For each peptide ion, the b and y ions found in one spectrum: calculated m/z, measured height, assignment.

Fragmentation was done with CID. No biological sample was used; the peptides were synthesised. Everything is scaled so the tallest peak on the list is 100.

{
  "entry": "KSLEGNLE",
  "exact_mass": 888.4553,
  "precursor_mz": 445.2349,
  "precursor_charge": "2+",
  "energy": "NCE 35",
  "MZ": [148.060,216.134,261.145,329.218,371.708,375.187,432.209,458.261,515.282,561.251,629.325,674.336,742.409],
  "ab": [33,2,27,11,21,5,25,32,5,9,26,2,100],
  "label": ["y1","b2","y2","b3","b7²⁺","y3","y4","b4","b5","y5","b6","y6","b7"]
}

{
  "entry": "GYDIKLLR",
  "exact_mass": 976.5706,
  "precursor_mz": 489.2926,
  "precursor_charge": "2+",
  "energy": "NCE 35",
  "MZ": [175.119,221.092,265.195,288.203,289.153,321.737,336.119,379.250,401.287,402.237,449.203,460.782,529.382,577.298,642.466,690.382,757.493,803.466],
  "ab": [9,21,5,17,2,46,74,65,71,13,13,22,100,2,54,7,48,8],
  "label": ["y1","b2","y4²⁺","y2","b5²⁺","y5²⁺","b3","y6²⁺","y3","b7²⁺","b4","y7²⁺","y4","b5","y5","b6","y6","b7"]
}

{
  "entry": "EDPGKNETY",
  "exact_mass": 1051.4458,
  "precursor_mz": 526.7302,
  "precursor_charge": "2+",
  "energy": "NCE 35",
  "MZ": [182.081,245.077,283.129,342.130,404.695,412.171,436.193,462.209,641.289,654.309,711.331,770.332,808.384,871.379],
  "ab": [18,9,13,2,100,3,18,2,2,2,4,2,28,9],
  "label": ["y1","b2","y2","b3","y7²⁺","y3","b8²⁺","y8²⁺","b6","y5","y6","b7","y7","b8"]
}

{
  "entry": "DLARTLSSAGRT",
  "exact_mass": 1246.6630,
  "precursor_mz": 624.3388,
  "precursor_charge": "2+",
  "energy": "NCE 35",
  "MZ": [229.118,404.225,456.257,458.248,474.765,486.759,491.257,510.283,557.304,564.810,566.825,578.289,670.388,691.373,757.420,792.421,844.452,915.489,972.511],
  "ab": [2,1,3,2,2,2,3,4,5,46,100,9,3,5,3,9,3,4,3],
  "label": ["b2","y4","b4","b9²⁺","y9²⁺","b10²⁺","y5","y10²⁺","b5","b11²⁺","y11²⁺","y6","b6","y7","b7","y8","b8","b9","b10"]
}

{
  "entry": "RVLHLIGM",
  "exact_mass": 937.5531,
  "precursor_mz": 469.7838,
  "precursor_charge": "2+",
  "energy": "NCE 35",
  "MZ": [150.058,207.080,253.664,256.177,310.206,320.164,342.199,366.748,369.261,391.733,395.258,433.248,506.320,570.307,619.404,683.391,732.488,789.509],
  "ab": [5,9,16,1,100,13,4,83,10,2,57,11,48,7,70,1,15,4],
  "label": ["y1","y2","b4²⁺","b2","b5²⁺","y3","y6²⁺","b6²⁺","b3","y7²⁺","b7²⁺","y4","b4","y5","b5","y6","b6","b7"]
}